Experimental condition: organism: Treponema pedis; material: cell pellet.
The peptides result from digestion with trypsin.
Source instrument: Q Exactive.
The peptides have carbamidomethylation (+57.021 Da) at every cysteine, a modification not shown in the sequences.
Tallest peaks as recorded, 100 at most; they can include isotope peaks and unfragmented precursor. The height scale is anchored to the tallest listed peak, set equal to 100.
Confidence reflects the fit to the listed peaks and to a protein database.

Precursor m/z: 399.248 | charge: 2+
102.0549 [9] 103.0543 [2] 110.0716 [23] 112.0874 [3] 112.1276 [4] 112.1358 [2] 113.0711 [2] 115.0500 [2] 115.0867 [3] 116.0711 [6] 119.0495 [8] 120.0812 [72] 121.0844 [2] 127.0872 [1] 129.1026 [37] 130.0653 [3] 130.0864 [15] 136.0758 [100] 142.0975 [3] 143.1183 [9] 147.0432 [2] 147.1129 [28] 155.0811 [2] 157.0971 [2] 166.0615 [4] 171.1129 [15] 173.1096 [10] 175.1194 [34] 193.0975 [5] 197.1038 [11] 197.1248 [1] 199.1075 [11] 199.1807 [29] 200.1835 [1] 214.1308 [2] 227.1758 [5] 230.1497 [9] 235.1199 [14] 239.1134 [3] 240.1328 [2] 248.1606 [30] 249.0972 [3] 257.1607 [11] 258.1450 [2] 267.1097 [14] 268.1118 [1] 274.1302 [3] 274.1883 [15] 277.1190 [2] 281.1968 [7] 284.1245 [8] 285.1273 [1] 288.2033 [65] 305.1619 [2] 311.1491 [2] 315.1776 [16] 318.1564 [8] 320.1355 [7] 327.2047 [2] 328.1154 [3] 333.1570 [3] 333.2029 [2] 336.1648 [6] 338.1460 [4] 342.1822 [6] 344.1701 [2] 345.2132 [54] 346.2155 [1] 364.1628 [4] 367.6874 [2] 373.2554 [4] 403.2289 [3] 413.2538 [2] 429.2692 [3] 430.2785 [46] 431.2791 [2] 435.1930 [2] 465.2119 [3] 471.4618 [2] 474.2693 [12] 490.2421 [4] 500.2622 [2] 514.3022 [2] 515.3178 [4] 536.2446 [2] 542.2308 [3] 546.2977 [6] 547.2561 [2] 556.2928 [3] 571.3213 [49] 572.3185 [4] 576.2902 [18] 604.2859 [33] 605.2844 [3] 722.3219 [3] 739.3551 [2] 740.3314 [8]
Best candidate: IIPADLR
Confidence: strong
Next best: n/a
Modifications: none
Formula: C36H64N10O10
Theoretical neutral mass: 796.4807 Da
Intensity explained: 20%
Bonds covered: 5 of 6
Order taken from the database: none
Fragment annotation:
288.2033 → y(2)
571.3213 → y(5)
175.1194 → y(1)
199.1807 → a(2)
474.2693 → y(4)
227.1758 → b(2)
112.0874 → imm R-NH3
403.2289 → y(3)
200.1835 → a(2) M+1
Likely interfering peptide: TPHEAFGIPTK (3+), giving y(1) 147.1129, b(2) 199.1075, y(2) 248.1606, b(3) 336.1648, y(3) 345.2132, b(4) 465.2119, y(5) 515.3178, b(5) 536.2446